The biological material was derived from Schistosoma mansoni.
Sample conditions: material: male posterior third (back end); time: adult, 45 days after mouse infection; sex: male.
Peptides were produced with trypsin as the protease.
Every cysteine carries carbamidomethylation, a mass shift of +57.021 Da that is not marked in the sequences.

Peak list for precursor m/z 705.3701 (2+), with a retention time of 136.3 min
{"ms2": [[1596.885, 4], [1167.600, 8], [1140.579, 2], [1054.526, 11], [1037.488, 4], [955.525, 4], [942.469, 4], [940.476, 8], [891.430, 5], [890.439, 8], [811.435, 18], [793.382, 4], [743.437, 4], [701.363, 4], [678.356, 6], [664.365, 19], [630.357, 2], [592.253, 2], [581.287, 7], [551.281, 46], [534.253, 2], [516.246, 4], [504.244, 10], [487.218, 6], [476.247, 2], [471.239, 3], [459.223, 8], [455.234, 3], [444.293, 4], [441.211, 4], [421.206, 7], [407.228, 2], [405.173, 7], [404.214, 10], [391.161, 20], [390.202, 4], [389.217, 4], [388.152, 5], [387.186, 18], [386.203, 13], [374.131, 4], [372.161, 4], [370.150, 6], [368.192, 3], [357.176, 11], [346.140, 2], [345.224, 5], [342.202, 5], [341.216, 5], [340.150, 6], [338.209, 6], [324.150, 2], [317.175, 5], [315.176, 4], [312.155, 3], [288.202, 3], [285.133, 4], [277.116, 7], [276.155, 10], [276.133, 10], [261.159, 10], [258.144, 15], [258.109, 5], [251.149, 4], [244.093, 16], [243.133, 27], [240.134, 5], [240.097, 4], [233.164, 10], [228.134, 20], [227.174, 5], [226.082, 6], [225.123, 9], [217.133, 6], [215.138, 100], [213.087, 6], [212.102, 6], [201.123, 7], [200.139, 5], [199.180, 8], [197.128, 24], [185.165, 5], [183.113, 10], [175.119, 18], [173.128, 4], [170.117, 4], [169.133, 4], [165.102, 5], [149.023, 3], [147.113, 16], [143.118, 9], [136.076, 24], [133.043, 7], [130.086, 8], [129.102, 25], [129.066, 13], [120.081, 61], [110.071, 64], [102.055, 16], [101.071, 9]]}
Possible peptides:
* EILNEFIFQEK	secure
Modified residues: none
Formula: C66H100N14O20
Monoisotopic mass: 1408.7238 Da
Precursor mass error: +1.3 ppm
Share of listed intensity explained: 62%
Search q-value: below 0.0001
Organism: Schistosoma mansoni
Residues whose order the peaks leave open: E1-I2
Interpreted peaks: 215.138: a2, 120.081: immonium F, 551.281: y4, 243.133: b2, 129.102: y1-H2O, 391.161: internal NEF, 228.134: internal LN, 664.365: y5, 387.186: y3-NH3, 811.435: y6, 102.055: a1, 244.093: internal NE, 147.113: y1, 258.144: y2-H2O, 386.203: y3-H2O, 357.176: internal LNE, 1054.526: y8, 233.164: internal FI-CO, 276.155: y2, 276.133: internal FQ, 261.159: internal FI, 504.244: internal LNEF, 404.214: y3, 101.071: immonium Q, 225.123: b2-H2O, 940.476: y7, 199.180: internal IL-CO, 1167.600: y9, 130.086: y1-NH3, 581.287: b5-H2O, 277.116: internal EF, 338.209: b3-H2O, 226.082: internal NE-H2O, 258.109: internal QE, 341.216: internal ILN, 200.139: internal LN-CO, 227.174: internal IL, 240.097: internal QE-H2O, 389.217: internal IFQ, 1037.488: y8-NH3, 390.202: internal EFI, 534.253: y4-NH3